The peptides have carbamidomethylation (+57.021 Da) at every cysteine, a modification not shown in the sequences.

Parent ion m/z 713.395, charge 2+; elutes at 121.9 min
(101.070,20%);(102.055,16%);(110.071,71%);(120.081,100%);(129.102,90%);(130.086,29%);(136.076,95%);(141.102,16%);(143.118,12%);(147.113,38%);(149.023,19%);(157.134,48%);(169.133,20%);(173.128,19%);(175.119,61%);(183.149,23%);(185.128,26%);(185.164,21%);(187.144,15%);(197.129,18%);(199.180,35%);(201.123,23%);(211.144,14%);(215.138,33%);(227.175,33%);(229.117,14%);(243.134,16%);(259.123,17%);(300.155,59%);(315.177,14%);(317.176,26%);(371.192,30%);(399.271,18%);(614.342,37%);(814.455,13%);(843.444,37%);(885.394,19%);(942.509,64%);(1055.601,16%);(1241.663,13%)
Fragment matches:
- y8, 942.509
- y1, 175.119
- b3, 300.155
- a2, 157.134
- y5, 614.342
- y7, 843.444
- b4, 371.192
- b2, 185.128
- imm(Q), 101.070
- y9, 1055.601
- y11, 1241.663
Ranked matches:
  AIDAIVTQPWGVR (confidence 0.99)
PTMs: none; Chemical formula: C65H104N18O18; Intensity explained: 32%; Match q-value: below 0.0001; Measured neutral mass: 1424.775 Da; Order not fixed by the main ion series: A1-I2, T7-Q8, P9-V12

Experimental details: The sample was sourced from Schistosoma mansoni. Conditions of this sample: material: male posterior third (back end); time: adult, 45 days after mouse infection; sex: male. Enzymatic digestion was performed using trypsin.